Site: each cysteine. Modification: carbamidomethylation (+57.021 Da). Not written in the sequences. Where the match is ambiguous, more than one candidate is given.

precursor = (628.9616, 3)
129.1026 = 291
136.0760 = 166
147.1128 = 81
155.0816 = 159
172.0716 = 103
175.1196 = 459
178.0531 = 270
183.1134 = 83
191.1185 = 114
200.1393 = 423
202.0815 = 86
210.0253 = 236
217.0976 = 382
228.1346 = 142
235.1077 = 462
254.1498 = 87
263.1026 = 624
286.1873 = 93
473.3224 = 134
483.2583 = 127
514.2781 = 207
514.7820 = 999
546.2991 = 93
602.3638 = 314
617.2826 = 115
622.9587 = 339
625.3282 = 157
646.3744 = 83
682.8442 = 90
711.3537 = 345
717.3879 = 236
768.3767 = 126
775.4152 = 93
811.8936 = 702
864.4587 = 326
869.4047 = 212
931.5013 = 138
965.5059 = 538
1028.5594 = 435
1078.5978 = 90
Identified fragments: 175.1196 [y1 +R], 473.3224 [y4 +AVK], 602.3638 [y5 +E], 717.3879 [y6 +D], 864.4587 [y7 +F], 965.5059 [y8 +T], 483.2583 [y8(2+)], 1078.5978 [y9 +I], 625.3282 [y11(2+) +GN], 682.8442 [y12(2+) +D], 711.3537 [y13(2+) +G], 768.3767 [y14(2+) +N], 811.8936 [y15(2+) +S], 869.4047 [y16(2+) +D], 263.1026 [b2 +FD], 286.1873 [y2-NH3], 235.1077 [a2], 622.9587 [precursor-H2O(3+)], 172.0716 [internal NG], 200.1393 [internal NI-CO], 202.0815 [internal SN], 228.1346 [internal NI]
Peptide call: FDSNGDGNITFDEAVKR
Chance of being right: 0.99
Lower-ranked matches: -
Precursor mass error: -1.1 ppm
Cleavages seen: 13 of 16
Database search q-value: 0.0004
Protein: Calcium-binding protein A (cbpA, P42529)
Location: 16-32
Protein's organism: Dictyostelium discoideum
Measured neutral mass: 1883.863 Da

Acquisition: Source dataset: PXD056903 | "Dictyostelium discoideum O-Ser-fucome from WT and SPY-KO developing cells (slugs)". Taxonomy: Dictyostelium discoideum. Anti-FOS antibody bead immunoprecipitation from CHAPS lysate, elution with methylfucoside in urea, reduction, alkylation, LysC/trypsin digestion, C18 cleanup; nanoLC 75 min gradient, Q Exactive Plus, stepped HCD, top 20. Sample details: strain: AX3; genotype: wild type; treatment: immunoprecipitation with anti-O-Ser-fucose antibody; extract: anti-FOS immunoprecipitate. The proteins were cleaved with trypsin. MS instrument: Q Exactive Plus | fragmentation: HCD.